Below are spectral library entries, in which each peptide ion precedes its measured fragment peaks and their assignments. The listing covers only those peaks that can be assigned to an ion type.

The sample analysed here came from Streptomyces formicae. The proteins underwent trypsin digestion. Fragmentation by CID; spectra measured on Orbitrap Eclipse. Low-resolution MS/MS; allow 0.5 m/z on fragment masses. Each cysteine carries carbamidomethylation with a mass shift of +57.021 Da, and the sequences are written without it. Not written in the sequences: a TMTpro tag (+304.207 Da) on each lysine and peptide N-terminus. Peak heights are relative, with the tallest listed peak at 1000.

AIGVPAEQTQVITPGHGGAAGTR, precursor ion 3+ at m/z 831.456
363.62 54 "y8(2+)"
440.74 144 "y10(2+)"
489.29 67 "b2"
491.19 92 "y11(2+)"
546.40 60 "b3"
548.21 55 "y12(2+)"
586.30 173 "b9(2+)"
589.25 140 "y7"
645.39 1000 "b4"
646.37 354 "b4 isotope"
700.38 335 "b11(2+)"
807.44 121 "b13(2+)"
813.51 98 "b6"
880.40 702 "y10"
881.40 409 "y10 isotope"
924.84 105 "y19(2+)"
942.47 156 "b7"
943.58 91 "b7 isotope"
952.99 104 "b16(2+)"
981.40 479 "y11"
982.44 307 "y11 isotope"
1070.52 107 "b8"
1071.53 87 "b8 isotope"
1094.56 418 "y12"
1095.54 326 "y12 isotope"
1171.60 65 "b9"
1172.58 53 "b9 isotope"
1193.63 118 "y13"
1299.68 53 "b10"
1300.58 53 "b10 isotope"
1398.72 62 "b11"
1399.74 64 "b11 isotope"
Match confidence: confident

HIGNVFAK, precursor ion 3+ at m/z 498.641
335.21 31 "y3(2+)"
363.72 218 "b4(2+)"
413.26 1000 "b5(2+)"
442.22 59 "b1"
451.25 246 "y1"
452.23 41 "y1 isotope"
486.77 514 "b6(2+)"
522.35 857 "y2"
523.38 60 "y2 isotope"
526.77 25 "y7(2+)"
612.40 31 "b3"
669.44 585 "y3"
670.42 122 "y3 isotope"
768.42 26 "y4"
825.46 18 "b5"
Match confidence: confident

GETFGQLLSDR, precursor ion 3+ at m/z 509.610
290.15 107 "y2"
366.15 65 "y6(2+)"
377.14 790 "y3"
378.12 217 "y3 isotope"
394.69 117 "y7(2+)"
399.20 302 "b5(2+)"
462.67 392 "b6(2+)"
490.21 1000 "y4"
519.75 565 "b7(2+)"
576.31 857 "b8(2+)"
583.28 83 "y10(2+)"
592.29 194 "b3"
603.33 406 "y5"
604.35 186 "y5 isotope"
619.32 66 "b9(2+)"
731.39 127 "y6"
739.40 177 "b4"
788.46 94 "y7"
796.41 107 "b5"
924.40 164 "b6"
Match confidence: confident

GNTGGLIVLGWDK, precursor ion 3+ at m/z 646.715
451.29 379 "y1"
452.22 30 "y1 isotope"
459.24 216 "b7(2+) or b2-NH3"
461.73 64 "y5(2+)"
508.81 833 "b8(2+)"
511.22 69 "y6(2+)"
565.33 841 "b9(2+)"
566.33 591 "y2"
567.34 100 "y2 isotope"
593.88 1000 "b10(2+)"
672.89 83 "y10-NH3(2+) or y10-H2O(2+)"
686.89 360 "b11(2+)"
752.41 433 "y3"
753.44 97 "y3 isotope"
791.44 40 "y4-H2O"
804.46 67 "b6"
809.40 543 "y4"
810.45 131 "y4 isotope"
917.51 101 "b7"
918.54 28 "b7 isotope"
922.48 50 "y5"
1016.56 90 "b8"
1017.48 44 "b8 isotope"
1021.52 27 "y6"
1186.72 84 "b10"
1187.62 24 "b10 isotope"
Match confidence: confident